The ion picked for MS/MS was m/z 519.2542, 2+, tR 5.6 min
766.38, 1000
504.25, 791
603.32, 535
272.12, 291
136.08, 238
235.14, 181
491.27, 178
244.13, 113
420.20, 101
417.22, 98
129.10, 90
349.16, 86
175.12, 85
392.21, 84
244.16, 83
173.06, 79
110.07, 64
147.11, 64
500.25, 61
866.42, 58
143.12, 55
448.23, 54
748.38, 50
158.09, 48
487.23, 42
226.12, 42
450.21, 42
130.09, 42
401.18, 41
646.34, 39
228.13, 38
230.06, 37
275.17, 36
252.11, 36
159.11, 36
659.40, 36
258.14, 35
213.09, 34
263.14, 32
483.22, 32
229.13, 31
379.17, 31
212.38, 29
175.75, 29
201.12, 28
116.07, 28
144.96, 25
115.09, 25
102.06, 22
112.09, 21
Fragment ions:
m/z 175.12: y1
m/z 417.22: y4
m/z 504.25: y5
m/z 603.32: y6
m/z 766.38: y7
m/z 173.06: b2
m/z 272.12: b3
m/z 158.09: y1-NH3
m/z 748.38: y7-H2O
m/z 244.13: a3
m/z 235.14: int(VY-CO)
m/z 258.14: int(VSA)
m/z 263.14: int(VY)
m/z 112.09: immonium R-NH3
m/z 136.08: immonium Y
Leading candidate: DGVYVSANGR (0.99)
Monoisotopic mass: 1036.4938 Da
Error: +0.1 ppm
Explained intensity: 67%

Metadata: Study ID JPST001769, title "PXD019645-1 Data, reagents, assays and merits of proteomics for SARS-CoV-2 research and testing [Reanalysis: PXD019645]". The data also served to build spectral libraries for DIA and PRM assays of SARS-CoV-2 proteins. Cell line proteomes, likely fractionated for deep coverage and in part stable isotope labelled; LC-MS/MS on Orbitrap Fusion Lumos; reprocessed with MaxQuant. Enzymatic digestion was performed using trypsin. The mass spectrometer used for acquisition was Orbitrap Fusion Lumos.